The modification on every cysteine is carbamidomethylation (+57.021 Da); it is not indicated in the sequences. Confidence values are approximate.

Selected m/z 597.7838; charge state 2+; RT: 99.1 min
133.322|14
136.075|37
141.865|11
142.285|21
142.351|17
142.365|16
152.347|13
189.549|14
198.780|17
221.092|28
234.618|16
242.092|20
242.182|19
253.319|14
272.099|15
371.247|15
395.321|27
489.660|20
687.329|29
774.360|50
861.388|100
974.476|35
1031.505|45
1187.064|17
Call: YGLSSMQGWR[Label:13C(6)15N(4)]
Confidence: near certain, 99%
Formula: C46[13C]6H77N11[15N]4O15S
Precursor mass error: +0.3 ppm
Residues whose order the peaks leave open: M6-R10
Ion assignments:
687.329	y5
774.360	y6
861.388	y7
974.476	y8
1031.505	y9
221.092	b2
136.075	immonium Y

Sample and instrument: The sample derives from Homo sapiens. Conditions of this sample: strain: HEK293T; material: cells; extract: FLAG pull-down of PP7-tagged RNA. The proteins were cleaved with trypsin. MS2 spectra: HCD, acquired on Orbitrap Fusion.